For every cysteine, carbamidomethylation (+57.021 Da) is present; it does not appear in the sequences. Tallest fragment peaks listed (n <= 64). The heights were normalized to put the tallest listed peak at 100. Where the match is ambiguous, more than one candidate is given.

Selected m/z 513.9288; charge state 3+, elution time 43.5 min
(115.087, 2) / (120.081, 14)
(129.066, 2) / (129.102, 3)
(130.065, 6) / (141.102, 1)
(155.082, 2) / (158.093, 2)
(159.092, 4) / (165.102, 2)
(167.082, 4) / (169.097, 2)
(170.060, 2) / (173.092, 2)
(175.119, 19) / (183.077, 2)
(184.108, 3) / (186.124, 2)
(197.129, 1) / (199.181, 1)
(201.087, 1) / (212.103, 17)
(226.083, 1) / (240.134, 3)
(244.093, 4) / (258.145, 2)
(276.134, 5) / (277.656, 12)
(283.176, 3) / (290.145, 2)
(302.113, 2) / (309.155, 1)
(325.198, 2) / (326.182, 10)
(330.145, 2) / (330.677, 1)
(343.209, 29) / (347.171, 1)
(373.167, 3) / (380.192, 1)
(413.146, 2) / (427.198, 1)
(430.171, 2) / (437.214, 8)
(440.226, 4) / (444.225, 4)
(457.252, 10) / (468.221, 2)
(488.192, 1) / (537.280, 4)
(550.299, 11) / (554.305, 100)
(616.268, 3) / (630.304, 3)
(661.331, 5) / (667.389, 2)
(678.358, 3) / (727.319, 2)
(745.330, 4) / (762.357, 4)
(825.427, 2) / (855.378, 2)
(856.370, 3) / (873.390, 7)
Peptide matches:
- KEWWDQIPNPAR: confident, 99%
Modified residues: none
Molecular formula: C71H102N20O19
Intensity explained: 73%
Backbone bonds with an ion: 9 of 11
Residues whose order the peaks leave open: K1-E2, P10-A11
Ion assignments: 141.102 int. PA-CO | 158.093 y1-NH3 | 159.092 imm(W) | 169.097 int. PA | 175.119 y1 | 184.108 int. PN-CO | 212.103 int. PN | 240.134 b2-H2O | 244.093 int. DQ | 258.145 b2 | 277.656 y5++ | 302.113 int. WD | 309.155 int. PNP | 325.198 y3-H2O | 326.182 y3-NH3 | 343.209 y3 | 373.167 b5++ | 380.192 int. PNPA | 427.198 b3-NH3 | 430.171 int. WDQ | 440.226 y4-NH3 | 444.225 b3 | 457.252 y4 | 488.192 int. WWD | 537.280 y5-NH3 | 554.305 y5 | 630.304 b4 | 667.389 y6 | 727.319 b5-H2O | 745.330 b5 | 855.378 b6-H2O | 856.370 b6-NH3 | 873.390 b6

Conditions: The analysed material came from Homo sapiens. Enzyme: trypsin. Peptides were fragmented with HCD.